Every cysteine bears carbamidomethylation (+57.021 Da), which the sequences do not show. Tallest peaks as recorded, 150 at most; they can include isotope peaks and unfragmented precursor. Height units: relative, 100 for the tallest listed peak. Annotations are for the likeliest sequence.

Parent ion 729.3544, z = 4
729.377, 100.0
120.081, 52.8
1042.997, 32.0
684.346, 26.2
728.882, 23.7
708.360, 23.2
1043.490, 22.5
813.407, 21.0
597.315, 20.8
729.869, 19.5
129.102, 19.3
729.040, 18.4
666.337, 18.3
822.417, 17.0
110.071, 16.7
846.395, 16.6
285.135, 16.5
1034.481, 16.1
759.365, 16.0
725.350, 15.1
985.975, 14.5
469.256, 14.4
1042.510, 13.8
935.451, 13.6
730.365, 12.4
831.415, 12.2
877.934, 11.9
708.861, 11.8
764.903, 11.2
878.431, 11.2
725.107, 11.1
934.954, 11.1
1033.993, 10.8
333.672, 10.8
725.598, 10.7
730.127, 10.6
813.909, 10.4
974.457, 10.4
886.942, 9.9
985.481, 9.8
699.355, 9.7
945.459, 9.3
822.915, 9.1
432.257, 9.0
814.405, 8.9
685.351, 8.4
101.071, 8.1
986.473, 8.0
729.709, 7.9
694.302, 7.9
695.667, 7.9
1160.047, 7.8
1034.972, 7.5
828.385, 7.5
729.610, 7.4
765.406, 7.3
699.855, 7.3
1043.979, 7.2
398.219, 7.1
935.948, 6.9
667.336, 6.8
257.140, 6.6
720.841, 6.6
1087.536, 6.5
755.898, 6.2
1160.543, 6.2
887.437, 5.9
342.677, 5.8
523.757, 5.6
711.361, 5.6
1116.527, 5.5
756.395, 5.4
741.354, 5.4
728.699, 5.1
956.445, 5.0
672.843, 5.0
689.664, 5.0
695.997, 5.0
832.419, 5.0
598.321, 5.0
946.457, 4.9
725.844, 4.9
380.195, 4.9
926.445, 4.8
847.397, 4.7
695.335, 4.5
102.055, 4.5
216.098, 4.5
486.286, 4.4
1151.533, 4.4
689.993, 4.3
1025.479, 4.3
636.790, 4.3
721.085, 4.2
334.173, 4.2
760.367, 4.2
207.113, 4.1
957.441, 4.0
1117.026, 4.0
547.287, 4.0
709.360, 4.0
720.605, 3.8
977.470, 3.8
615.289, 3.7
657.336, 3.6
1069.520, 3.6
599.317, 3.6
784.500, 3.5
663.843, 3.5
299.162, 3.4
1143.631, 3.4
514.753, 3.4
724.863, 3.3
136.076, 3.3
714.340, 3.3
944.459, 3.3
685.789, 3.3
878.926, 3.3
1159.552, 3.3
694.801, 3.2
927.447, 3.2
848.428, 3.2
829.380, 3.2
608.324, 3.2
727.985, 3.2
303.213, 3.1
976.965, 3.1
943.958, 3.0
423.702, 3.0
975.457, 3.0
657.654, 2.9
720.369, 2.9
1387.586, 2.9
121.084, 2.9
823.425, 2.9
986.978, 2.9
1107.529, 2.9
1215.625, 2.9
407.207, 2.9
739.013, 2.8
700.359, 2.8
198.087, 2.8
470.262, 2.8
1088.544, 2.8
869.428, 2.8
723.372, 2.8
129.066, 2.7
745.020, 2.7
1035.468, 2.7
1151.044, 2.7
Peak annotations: 303.213: y2, 432.257: y3, 547.287: y4, 759.365: y6, 846.395: y7, 423.702: y7²⁺, 974.457: y8, 1087.536: y9, 1215.625: y10, 608.324: y10²⁺, 672.843: y11²⁺, 708.360: y12²⁺, 764.903: y13²⁺, 822.417: y14²⁺, 886.942: y15²⁺, 943.958: y16²⁺, 985.481: y17²⁺, 695.335: y18³⁺, 1159.552: y20²⁺, 926.445: y24³⁺, 285.135: b2, 398.219: b3, 469.256: b4, 597.315: b5, 299.162: b5²⁺, 684.346: b6, 342.677: b6²⁺, 831.415: b7, 945.459: b8, 514.753: b9²⁺, 828.385: b22³⁺, 129.102: y1-H2O, 741.354: y6-H2O, 956.445: y8-H2O, 1069.520: y9-H2O, 599.317: y10-H2O²⁺, 663.843: y11-H2O²⁺, 699.355: y12-H2O²⁺, 755.898: y13-H2O²⁺, 877.934: y15-H2O²⁺, 934.954: y16-H2O²⁺, 976.965: y17-NH3²⁺, 1033.993: y18-NH3²⁺, 1107.529: y19-NH3²⁺, 1151.044: y20-NH3²⁺, 666.337: b6-H2O, 333.672: b6-H2O²⁺, 813.407: b7-H2O, 407.207: b7-H2O²⁺, 257.140: a2, 198.087: internal-NT(-h2o), 216.098: internal-QS, 101.071: immonium Q, 102.055: immonium E, 110.071: immonium H, 120.081: immonium F, 121.084: immonium F M+1, 334.173: b6-H2O²⁺ M+1, 470.262: b4 M+1, 598.321: b5 M+1, 667.336: b6-H2O M+1, 685.351: b6 M+1, 695.667: y18³⁺ M+1, 695.997: y18³⁺ M+2, 699.855: y12-H2O²⁺ M+1, 700.359: y12-H2O²⁺ M+2, 708.861: y12²⁺ M+1, 709.360: y12²⁺ M+2, 756.395: y13-H2O²⁺ M+1, 760.367: y6 M+1, 765.406: y13²⁺ M+1, 814.405: b7-H2O M+1, 822.915: y14²⁺ M+1, 832.419: b7 M+1, 847.397: y7 M+1, 878.431: y15-H2O²⁺ M+1, 878.926: y15-H2O²⁺ M+2, 887.437: y15²⁺ M+1, 935.451: y16-H2O²⁺ M+1, 935.948: y16-H2O²⁺ M+2, 944.459: y16²⁺ M+1, 946.457: b8 M+1, 957.441: y8-H2O M+1, 975.457: y8 M+1, 977.470: y17-NH3²⁺ M+1, 985.975: y17²⁺ M+1, 986.473: y17²⁺ M+2, 986.978: y17²⁺ M+3, 1088.544: y9 M+1, 1160.047: y20²⁺ M+1, 1160.543: y20²⁺ M+2
Peptide: HFLAQSFNT(-h2o)NEDIAEKLQSPDDERK [45%] / HFLAQSFNTNE(-h2o)DIAEKLQSPDDERK [35%]
Neutral mass: 2913.388 Da

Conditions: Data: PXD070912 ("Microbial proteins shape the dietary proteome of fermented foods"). Recorded for this sample: material: tempeh; extract: SDS lysate, S-Trap tryptic peptides. Cleaved with trypsin. Spectra were recorded on Orbitrap Exploris 480 using HCD fragmentation.